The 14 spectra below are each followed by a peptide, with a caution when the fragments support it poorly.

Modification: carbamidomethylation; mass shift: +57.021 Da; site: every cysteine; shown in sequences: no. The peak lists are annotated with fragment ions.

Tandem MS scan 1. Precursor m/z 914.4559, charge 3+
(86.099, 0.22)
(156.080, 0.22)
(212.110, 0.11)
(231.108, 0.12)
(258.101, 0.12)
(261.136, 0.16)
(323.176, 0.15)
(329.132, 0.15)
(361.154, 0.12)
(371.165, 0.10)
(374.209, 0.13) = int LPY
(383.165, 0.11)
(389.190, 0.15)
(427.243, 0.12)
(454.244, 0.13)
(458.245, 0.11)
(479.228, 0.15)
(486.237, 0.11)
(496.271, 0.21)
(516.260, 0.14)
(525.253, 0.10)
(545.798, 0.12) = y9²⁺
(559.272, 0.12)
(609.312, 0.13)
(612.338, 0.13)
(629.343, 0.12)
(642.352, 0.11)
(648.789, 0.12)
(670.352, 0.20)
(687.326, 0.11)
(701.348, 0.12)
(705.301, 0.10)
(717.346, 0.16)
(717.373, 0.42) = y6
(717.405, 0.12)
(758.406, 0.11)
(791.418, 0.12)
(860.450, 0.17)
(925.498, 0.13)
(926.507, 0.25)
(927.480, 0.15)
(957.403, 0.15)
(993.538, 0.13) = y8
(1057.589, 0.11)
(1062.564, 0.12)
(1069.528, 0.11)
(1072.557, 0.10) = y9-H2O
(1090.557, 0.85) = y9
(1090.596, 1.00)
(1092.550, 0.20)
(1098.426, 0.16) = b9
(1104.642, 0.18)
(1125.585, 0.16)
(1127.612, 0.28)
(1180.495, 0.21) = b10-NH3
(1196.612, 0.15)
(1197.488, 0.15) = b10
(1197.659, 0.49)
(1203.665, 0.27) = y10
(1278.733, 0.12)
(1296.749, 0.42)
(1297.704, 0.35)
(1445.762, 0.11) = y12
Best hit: NFSNFCNVDVVEILPYLPCLTAR
Confidence in the match: 90%
PTMs: only the fixed ones | Calculated monoisotopic mass: 2740.3353 Da | Bonds covered: 7 of 22

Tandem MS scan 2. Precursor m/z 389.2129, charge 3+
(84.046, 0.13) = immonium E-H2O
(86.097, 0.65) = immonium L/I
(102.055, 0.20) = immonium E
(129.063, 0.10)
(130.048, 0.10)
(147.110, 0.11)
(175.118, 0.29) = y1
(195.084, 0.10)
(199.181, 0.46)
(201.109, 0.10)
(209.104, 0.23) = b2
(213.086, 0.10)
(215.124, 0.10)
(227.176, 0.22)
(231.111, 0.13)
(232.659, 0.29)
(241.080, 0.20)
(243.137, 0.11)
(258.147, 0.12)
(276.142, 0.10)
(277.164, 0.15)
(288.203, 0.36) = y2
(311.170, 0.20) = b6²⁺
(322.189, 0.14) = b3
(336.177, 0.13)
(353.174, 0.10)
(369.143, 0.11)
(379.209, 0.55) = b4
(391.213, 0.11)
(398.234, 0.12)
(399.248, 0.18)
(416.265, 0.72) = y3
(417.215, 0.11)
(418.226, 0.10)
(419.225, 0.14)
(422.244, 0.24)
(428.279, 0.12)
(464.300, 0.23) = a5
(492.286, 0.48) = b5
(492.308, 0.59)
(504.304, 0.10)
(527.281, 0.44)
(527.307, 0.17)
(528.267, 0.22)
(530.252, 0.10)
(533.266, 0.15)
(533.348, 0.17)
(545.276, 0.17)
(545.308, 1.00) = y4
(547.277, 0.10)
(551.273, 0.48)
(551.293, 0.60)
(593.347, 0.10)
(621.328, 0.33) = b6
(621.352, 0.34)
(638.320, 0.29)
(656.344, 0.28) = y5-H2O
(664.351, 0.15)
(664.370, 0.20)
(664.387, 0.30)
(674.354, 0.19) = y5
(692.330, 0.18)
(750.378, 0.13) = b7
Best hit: AHLGLEEQLR
Confidence in the match: 90%
PTMs: none | Calculated monoisotopic mass: 1164.6251 Da | Bonds covered: 8 of 9

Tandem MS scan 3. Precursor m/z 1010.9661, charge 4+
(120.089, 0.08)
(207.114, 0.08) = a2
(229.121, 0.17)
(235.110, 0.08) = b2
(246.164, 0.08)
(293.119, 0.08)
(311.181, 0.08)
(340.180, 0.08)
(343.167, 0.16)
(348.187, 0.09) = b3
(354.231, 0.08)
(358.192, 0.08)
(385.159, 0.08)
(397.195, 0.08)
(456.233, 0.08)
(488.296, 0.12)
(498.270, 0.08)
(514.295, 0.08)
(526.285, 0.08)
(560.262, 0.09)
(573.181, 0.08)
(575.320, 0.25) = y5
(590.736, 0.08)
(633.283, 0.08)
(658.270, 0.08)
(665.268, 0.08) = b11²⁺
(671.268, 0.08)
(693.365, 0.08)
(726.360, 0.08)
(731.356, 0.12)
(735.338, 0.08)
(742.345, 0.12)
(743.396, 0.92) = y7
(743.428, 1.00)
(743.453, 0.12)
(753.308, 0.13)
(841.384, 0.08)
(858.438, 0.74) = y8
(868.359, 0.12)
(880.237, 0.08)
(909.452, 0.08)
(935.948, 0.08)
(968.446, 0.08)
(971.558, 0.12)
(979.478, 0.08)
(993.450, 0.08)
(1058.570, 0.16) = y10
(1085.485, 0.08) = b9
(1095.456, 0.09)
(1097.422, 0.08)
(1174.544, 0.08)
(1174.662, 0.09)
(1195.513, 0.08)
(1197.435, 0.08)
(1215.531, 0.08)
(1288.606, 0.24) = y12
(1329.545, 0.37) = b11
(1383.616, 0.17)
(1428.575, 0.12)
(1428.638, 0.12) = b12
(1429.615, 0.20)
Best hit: AYLLCHPDDEDVLDNVDYYESLLDDSIDPASIEAR
Confidence in the match: 90%
PTMs: only the fixed ones | Calculated monoisotopic mass: 4039.8157 Da | Bonds covered: 10 of 34

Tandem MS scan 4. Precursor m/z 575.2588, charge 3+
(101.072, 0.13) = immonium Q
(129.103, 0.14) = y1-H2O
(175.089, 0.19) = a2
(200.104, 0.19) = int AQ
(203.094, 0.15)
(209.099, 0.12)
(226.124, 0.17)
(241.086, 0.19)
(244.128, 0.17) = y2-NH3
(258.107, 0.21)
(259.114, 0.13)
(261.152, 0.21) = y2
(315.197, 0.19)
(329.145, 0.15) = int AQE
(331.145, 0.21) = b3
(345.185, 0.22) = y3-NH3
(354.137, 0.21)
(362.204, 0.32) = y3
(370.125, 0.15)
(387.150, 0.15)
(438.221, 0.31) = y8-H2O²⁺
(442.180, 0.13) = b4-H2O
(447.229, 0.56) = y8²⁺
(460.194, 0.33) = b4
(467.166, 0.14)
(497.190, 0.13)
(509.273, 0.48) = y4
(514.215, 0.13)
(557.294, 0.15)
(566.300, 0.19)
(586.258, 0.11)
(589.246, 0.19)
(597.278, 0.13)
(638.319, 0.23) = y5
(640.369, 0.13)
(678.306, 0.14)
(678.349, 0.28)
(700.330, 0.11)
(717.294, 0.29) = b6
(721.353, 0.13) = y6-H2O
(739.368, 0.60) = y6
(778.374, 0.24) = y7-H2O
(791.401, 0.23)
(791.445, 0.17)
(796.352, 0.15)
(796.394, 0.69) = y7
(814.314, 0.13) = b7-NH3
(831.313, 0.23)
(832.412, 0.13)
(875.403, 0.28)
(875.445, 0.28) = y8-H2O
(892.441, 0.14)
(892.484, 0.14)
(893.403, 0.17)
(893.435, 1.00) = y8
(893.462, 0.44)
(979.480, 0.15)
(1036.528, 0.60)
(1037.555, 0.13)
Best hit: MAQEEQNPGTEFTNK
Confidence in the match: 99%
PTMs: none | Calculated monoisotopic mass: 1722.7519 Da | Bonds covered: 10 of 14

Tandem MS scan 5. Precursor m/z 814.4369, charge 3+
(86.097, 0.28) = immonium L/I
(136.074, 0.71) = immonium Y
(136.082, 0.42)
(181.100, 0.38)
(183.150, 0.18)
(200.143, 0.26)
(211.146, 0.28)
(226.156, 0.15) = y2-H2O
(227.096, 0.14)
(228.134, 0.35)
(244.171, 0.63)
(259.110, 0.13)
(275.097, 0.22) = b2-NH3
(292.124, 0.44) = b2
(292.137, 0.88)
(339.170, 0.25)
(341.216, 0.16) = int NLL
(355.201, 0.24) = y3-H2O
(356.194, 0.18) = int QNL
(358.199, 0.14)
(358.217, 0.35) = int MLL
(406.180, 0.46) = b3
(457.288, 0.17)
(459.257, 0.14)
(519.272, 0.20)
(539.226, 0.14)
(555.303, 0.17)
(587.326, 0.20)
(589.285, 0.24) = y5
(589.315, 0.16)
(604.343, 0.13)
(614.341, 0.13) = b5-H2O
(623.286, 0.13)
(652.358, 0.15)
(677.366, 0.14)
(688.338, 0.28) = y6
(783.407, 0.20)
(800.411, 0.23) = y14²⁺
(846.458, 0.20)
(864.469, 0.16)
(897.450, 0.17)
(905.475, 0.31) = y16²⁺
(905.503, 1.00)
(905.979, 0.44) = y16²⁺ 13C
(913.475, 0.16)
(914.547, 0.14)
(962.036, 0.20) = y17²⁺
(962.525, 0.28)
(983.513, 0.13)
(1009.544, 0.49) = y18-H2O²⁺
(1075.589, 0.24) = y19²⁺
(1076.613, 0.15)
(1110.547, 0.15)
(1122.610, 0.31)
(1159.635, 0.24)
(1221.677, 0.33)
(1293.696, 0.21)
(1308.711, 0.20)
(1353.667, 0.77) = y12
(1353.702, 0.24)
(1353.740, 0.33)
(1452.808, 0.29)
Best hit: YQNLLPLFVGHNMLLVSEEPK
Confidence in the match: 90%
PTMs: none | Calculated monoisotopic mass: 2440.2825 Da | Bonds covered: 8 of 20

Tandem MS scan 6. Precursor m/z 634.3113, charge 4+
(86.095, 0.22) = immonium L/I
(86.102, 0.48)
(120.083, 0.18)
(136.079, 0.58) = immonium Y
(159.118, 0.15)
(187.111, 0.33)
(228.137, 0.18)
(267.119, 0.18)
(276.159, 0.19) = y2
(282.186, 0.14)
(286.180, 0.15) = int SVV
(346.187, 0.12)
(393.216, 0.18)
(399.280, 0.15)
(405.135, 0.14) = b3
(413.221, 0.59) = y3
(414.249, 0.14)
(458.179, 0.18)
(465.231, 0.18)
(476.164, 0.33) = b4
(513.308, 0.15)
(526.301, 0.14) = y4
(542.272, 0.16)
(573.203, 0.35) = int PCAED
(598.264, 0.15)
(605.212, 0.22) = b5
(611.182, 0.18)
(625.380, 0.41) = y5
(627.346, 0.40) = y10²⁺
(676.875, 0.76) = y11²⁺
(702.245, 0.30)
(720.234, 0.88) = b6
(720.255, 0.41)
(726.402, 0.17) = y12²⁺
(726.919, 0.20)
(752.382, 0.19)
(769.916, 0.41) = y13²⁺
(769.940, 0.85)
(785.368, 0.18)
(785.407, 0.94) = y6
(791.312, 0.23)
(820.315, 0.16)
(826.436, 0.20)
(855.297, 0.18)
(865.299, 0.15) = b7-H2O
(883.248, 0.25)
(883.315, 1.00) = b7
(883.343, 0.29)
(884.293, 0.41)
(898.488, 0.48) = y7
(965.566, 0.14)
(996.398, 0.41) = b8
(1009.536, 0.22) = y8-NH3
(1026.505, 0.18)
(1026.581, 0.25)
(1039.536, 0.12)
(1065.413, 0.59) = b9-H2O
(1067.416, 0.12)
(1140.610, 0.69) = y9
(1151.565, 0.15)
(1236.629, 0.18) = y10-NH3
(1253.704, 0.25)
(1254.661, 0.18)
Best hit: M(ox)PCAEDYLSVVLNQLCVLHEK
Confidence in the match: 99%
PTMs: oxidation on M1 | Calculated monoisotopic mass: 2533.2015 Da | Bonds covered: 16 of 20

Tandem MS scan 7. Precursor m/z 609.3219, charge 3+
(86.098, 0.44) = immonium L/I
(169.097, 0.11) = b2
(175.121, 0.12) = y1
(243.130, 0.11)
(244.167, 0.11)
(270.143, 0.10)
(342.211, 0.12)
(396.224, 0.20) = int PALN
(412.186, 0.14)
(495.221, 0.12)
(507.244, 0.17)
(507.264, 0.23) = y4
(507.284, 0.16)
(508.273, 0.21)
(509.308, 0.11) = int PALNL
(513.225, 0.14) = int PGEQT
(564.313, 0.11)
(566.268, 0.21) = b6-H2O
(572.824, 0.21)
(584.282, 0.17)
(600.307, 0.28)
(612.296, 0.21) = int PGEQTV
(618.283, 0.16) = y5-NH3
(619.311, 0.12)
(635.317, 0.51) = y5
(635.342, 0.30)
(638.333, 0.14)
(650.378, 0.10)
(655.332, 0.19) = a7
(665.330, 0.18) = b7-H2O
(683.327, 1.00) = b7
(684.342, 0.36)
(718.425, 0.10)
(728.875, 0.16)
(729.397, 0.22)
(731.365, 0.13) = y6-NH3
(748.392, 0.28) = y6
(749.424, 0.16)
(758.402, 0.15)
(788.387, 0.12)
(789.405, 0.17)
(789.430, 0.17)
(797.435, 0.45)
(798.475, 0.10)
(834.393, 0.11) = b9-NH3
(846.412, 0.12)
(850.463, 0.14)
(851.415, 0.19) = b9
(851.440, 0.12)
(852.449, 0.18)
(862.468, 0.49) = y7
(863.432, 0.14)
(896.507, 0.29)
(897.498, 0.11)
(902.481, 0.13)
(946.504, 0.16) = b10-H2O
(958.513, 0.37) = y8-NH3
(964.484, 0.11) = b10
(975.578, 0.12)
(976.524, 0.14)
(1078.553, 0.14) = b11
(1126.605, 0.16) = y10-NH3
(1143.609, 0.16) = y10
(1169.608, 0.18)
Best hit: APGEQTVPALNLQNAFR
Confidence in the match: 99%
PTMs: none | Calculated monoisotopic mass: 1824.9482 Da | Bonds covered: 8 of 16

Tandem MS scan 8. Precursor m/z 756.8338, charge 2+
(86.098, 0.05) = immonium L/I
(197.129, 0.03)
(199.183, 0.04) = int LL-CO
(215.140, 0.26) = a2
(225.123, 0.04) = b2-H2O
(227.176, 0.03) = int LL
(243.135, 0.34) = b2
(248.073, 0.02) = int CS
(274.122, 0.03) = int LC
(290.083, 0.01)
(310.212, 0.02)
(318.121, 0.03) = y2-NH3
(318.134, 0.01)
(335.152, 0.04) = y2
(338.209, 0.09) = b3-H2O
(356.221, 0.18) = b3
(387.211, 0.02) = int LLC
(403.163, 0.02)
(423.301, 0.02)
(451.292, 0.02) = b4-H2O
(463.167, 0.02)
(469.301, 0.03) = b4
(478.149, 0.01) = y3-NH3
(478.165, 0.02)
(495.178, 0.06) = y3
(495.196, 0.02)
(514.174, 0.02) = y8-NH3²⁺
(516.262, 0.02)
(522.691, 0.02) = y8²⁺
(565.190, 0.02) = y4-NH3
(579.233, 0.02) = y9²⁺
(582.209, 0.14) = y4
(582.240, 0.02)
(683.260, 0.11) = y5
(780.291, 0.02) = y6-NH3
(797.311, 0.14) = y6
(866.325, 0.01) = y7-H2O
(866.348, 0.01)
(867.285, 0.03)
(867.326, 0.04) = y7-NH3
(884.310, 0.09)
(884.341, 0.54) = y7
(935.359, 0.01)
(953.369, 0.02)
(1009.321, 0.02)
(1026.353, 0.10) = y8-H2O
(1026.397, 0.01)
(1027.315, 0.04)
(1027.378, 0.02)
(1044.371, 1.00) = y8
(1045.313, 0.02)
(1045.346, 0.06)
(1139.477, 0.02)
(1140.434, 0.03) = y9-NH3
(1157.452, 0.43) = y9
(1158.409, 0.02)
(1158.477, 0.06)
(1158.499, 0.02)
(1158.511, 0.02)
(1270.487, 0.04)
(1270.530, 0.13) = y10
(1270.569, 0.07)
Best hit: ELLLCSNTSCCR
Confidence in the match: 99%
PTMs: only the fixed ones | Calculated monoisotopic mass: 1511.6531 Da | Bonds covered: 9 of 11

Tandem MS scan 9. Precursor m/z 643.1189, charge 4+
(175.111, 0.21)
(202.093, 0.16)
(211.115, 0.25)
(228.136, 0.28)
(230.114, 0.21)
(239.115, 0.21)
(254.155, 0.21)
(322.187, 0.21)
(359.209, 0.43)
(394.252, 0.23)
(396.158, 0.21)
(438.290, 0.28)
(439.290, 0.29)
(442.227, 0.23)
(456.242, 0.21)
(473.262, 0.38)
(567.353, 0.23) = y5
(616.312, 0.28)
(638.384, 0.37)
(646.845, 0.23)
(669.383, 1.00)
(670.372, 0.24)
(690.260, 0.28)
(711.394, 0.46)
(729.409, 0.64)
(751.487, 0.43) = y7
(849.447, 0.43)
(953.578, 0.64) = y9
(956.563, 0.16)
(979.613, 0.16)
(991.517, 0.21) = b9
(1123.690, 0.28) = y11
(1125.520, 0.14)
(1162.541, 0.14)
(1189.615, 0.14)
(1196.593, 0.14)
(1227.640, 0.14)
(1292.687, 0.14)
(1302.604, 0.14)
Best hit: (pyro)-QIPVLQTNNGPSLTGLTTIAAHLVK
Confidence in the match: 60%
Close rivals: anything else, 40%

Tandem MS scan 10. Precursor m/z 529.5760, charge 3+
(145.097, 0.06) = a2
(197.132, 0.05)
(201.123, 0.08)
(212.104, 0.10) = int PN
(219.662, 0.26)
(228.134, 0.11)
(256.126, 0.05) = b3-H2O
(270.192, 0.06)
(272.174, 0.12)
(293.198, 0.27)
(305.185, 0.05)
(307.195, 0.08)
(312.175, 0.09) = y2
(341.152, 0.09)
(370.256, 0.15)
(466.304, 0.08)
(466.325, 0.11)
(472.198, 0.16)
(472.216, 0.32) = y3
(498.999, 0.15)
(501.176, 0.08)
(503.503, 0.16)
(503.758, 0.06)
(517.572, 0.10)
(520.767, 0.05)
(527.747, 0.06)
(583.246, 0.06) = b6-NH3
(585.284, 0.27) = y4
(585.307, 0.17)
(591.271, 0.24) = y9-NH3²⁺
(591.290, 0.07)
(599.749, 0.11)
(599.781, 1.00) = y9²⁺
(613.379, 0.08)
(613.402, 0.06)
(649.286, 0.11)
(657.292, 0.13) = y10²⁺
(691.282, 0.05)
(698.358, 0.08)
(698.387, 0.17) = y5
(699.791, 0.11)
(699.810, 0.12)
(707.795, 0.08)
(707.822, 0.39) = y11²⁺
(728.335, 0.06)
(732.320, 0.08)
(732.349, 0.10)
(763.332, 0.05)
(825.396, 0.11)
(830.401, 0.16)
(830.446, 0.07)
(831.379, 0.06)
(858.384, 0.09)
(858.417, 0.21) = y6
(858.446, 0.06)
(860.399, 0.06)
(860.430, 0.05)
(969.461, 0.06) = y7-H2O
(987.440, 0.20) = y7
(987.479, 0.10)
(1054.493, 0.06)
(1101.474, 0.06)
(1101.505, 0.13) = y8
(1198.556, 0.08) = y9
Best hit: ATTDPNECLICHR
Confidence in the match: 99%
PTMs: only the fixed ones | Calculated monoisotopic mass: 1585.6977 Da | Bonds covered: 10 of 12

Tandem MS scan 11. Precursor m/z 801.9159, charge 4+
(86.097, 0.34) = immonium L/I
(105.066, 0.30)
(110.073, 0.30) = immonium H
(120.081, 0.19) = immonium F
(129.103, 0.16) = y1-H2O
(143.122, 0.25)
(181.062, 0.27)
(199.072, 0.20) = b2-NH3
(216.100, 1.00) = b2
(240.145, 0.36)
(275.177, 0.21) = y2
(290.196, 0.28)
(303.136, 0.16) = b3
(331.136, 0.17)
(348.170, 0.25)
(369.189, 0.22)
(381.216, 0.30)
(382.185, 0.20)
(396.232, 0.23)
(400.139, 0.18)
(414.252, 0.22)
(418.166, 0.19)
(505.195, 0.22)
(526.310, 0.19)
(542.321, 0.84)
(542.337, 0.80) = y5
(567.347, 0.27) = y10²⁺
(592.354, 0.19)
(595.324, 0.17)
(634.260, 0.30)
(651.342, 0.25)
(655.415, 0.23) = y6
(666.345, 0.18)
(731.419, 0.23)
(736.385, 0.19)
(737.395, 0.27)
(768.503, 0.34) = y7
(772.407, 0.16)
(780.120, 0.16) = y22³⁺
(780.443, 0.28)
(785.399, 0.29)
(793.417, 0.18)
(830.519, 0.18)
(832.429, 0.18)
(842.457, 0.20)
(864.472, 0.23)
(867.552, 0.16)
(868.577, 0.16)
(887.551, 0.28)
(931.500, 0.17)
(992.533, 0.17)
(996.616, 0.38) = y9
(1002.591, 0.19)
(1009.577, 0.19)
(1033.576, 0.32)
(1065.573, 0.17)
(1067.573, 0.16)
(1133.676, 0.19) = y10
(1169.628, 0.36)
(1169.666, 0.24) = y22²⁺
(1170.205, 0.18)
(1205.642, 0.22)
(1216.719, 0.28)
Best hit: SQSSNDTFPTAMHIAAAIEVHEVLLPGLQK
Confidence in the match: 90%
PTMs: none | Calculated monoisotopic mass: 3203.6285 Da | Bonds covered: 9 of 29

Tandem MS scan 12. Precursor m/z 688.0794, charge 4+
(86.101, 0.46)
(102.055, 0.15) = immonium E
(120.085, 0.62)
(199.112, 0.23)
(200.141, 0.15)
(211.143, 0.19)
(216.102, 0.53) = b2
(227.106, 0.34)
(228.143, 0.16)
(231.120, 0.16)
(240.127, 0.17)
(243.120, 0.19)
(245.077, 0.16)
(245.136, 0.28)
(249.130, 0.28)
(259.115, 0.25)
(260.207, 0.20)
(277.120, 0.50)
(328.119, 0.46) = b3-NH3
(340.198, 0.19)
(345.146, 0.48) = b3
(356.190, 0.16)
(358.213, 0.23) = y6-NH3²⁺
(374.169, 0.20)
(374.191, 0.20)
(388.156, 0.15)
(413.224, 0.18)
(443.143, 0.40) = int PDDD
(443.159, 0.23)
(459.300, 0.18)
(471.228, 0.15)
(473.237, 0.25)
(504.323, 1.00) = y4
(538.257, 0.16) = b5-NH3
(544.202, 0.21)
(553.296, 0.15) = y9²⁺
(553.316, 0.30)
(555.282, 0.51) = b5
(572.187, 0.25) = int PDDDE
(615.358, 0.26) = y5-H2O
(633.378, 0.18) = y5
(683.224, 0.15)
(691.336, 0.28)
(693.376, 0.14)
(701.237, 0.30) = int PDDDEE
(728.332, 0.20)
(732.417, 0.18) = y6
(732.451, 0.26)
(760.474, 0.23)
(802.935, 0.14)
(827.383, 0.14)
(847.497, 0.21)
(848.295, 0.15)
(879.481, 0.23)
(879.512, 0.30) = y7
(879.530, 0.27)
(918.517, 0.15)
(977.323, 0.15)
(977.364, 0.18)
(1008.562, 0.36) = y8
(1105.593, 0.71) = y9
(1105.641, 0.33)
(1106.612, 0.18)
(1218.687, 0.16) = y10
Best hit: SQEPLPDDDEEFELPEFVEPFLK
Confidence in the match: 90%
PTMs: none | Calculated monoisotopic mass: 2748.2694 Da | Bonds covered: 10 of 22

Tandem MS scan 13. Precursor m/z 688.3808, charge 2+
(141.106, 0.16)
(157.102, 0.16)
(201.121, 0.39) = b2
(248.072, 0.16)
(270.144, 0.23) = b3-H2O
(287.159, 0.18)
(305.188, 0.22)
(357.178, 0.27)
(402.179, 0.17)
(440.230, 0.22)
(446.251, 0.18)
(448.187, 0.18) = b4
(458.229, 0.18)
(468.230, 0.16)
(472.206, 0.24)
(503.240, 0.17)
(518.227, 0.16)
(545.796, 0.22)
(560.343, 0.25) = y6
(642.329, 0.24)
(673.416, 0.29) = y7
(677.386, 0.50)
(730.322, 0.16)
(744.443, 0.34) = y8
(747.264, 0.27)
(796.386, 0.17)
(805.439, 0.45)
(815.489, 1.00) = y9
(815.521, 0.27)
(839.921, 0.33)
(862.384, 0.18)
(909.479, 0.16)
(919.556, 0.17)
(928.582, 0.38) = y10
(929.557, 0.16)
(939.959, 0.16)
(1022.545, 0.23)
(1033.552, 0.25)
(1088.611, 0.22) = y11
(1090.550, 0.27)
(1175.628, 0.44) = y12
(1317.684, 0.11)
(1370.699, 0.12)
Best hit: LSSCIAAIAALSAK
Confidence in the match: 90%
PTMs: only the fixed ones | Calculated monoisotopic mass: 1374.7541 Da | Bonds covered: 7 of 13

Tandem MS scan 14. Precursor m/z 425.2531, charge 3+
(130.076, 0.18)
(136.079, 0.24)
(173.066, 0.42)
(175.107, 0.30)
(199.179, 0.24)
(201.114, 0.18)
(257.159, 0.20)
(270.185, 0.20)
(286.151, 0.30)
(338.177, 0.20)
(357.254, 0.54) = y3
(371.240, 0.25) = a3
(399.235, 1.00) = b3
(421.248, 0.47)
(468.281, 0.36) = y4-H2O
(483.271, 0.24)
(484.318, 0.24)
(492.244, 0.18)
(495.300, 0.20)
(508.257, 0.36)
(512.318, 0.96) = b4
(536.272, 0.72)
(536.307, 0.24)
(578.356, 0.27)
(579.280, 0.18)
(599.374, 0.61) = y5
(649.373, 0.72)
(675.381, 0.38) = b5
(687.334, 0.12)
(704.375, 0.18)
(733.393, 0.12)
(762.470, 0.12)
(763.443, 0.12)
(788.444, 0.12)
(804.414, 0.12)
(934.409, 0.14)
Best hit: RLEIYLEPLK
Confidence in the match: 90%
PTMs: none | Calculated monoisotopic mass: 1272.7442 Da | Bonds covered: 4 of 9

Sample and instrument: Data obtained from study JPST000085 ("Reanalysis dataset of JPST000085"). This one is from Homo sapiens. The peptides result from digestion with trypsin. Acquisition was done on TripleTOF 5600.